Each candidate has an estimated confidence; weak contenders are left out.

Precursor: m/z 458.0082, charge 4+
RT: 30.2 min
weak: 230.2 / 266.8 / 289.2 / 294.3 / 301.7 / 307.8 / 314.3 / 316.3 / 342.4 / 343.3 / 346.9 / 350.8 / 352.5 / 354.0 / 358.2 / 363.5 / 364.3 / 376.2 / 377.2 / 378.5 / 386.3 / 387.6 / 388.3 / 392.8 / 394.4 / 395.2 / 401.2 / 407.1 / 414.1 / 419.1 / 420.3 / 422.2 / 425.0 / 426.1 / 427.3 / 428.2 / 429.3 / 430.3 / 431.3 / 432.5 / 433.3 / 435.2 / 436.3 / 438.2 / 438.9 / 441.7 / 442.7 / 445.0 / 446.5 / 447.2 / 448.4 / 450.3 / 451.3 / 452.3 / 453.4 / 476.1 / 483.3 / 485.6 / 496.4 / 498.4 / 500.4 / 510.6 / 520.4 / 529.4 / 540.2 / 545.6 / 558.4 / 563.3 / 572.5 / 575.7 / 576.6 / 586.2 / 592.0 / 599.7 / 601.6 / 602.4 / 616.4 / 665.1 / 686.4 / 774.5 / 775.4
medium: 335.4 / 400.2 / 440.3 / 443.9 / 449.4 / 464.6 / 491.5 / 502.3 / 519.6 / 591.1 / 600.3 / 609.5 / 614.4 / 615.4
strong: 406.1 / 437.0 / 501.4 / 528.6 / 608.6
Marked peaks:
376.2 → y1
335.4 → y3²⁺
464.6 → y5²⁺
528.6 → y6²⁺
608.6 → y7²⁺
406.1 → y7³⁺
501.4 → b3
614.4 → b4
774.5 → b5
519.6 → y6-H2O²⁺ or y6-NH3²⁺
502.3 → b3 13C
615.4 → b4 13C
Proposed sequence: [TMT6plex]-ITGLC[Carbamidomethyl]QEEHRK[TMT6plex]
ID confidence: 99%
PTMs: a TMT 6/10/11-plex tag on the N-terminus, carbamidomethylation on C5 and a TMT 6/10/11-plex tag on K11
Elemental formula: C72[13C]8H135N21[15N]2O23S
Intensity explained: 48%
Source protein: Large ribosomal subunit protein mL66 (MRPS18A, Q9NVS2)

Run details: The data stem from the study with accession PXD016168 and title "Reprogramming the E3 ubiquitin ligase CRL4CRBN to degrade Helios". The biological material was derived from Homo sapiens. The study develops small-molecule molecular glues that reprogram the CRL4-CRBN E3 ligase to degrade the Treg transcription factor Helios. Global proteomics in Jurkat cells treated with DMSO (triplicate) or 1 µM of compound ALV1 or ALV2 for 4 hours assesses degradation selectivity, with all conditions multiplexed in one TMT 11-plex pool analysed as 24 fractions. Recorded for this sample: run type: fraction series; strain: Jurkat; material: cells; health: T-cell acute lymphoblastic leukemia cell line; time: 4 hours; tmt channels: vehicle (DMSO) x3, ALV1 1 µM, ALV2 1 µM; fraction: 15. Peptides were produced with trypsin as the protease. Fragmentation by CID; spectra measured on Orbitrap Fusion Lumos. Fragments were measured at unit resolution, so match them within 0.5 m/z.